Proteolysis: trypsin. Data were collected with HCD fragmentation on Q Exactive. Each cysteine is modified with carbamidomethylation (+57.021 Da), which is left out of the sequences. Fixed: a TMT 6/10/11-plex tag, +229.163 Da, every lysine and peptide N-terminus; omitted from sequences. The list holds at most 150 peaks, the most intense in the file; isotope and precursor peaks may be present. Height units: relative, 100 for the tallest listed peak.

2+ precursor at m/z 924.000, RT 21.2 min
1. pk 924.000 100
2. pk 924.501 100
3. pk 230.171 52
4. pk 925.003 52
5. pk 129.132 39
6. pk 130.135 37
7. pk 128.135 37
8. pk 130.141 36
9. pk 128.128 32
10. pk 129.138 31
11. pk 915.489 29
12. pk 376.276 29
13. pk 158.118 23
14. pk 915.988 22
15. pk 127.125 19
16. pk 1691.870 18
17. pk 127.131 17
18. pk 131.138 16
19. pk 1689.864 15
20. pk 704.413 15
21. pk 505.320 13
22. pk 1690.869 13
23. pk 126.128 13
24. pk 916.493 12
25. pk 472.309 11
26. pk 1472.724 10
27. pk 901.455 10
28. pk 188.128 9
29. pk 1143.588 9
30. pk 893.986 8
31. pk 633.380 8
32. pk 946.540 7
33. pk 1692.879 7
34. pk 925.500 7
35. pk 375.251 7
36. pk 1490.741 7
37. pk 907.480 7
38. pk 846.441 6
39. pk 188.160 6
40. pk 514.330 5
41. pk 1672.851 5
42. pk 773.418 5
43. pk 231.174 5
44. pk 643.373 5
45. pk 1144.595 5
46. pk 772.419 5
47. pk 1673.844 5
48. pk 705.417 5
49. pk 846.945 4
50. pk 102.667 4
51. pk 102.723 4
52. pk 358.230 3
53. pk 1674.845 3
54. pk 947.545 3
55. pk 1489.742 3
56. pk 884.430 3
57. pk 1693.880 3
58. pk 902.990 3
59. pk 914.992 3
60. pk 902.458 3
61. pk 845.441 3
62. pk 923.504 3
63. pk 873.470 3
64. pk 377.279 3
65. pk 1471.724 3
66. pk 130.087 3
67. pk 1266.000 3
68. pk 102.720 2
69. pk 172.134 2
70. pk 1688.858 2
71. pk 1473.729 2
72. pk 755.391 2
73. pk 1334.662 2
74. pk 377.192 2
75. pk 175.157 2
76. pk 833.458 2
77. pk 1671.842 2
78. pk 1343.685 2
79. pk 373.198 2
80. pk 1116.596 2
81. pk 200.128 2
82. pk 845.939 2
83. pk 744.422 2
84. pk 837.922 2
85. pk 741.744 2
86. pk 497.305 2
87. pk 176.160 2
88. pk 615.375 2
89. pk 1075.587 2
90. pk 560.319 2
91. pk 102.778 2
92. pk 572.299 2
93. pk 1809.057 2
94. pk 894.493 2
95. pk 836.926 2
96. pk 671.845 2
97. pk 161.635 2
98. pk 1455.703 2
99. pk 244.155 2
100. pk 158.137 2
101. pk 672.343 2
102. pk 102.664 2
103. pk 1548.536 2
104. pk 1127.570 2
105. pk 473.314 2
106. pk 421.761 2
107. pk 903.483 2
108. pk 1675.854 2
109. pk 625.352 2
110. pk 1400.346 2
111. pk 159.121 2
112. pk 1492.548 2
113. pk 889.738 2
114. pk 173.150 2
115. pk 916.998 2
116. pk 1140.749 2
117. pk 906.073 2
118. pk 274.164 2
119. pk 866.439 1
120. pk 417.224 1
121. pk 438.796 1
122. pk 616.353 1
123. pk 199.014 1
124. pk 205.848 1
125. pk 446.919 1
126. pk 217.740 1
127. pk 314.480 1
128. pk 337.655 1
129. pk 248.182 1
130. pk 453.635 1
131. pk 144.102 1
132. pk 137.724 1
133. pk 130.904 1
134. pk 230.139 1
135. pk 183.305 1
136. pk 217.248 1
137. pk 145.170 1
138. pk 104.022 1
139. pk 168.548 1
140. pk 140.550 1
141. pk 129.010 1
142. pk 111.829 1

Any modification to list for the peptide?
No, none.

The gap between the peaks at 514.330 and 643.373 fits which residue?
The gap comes to 129.043. The residue that fits is glutamate (E), residue mass 129.043.

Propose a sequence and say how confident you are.
QREEEIEAQEK
Posterior probability: 0.99

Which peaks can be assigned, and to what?
ion	m/z
reporter ion	126.128
reporter ion	127.125
reporter ion	127.131
reporter ion	128.128
reporter ion	128.135
reporter ion	129.132
reporter ion	129.138
reporter ion	130.135
reporter ion	130.141
reporter ion	131.138
tag ion	230.171
tag ion M+1	231.174
b1	358.230
y1	376.276
y1 M+1	377.279
b2-NH3	497.305
y2	505.320
b2	514.330
b7++	572.299
a3	615.375
y3-NH3	616.353
y3	633.380
b3	643.373
b9++	671.845
b9++ M+1	672.343
y4	704.413
y4 M+1	705.417
a4	744.422
b4-NH3	755.391
b4	772.419
y5	833.458
a5	873.470
b5-NH3	884.430
b5	901.455
b5 M+1	902.458
prec-H2O++	914.992
prec-NH3++	915.489
prec-NH3++ M+1	915.988
prec-NH3++ M+2	916.493
prec-NH3++ M+3	916.998
prec++	924.000
prec++ M+1	924.501
prec++ M+2	925.003
prec++ M+3	925.500
y6	946.540
y6 M+1	947.545
y7	1075.587
b7	1143.588
b7 M+1	1144.595
b10	1471.724

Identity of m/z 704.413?
The identity of the m/z 704.413 peak is y4: the last 4 residues (AQEK), charge 1+.

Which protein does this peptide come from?
DnaJ homolog subfamily C member 8 (Dnajc8, Q6NZB0), residues 191 to 201.

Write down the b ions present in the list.
b1, b2, b3, b4, b5, b7, b9 and b10.

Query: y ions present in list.
y1, y2, y3, y4, y5, y6 and y7.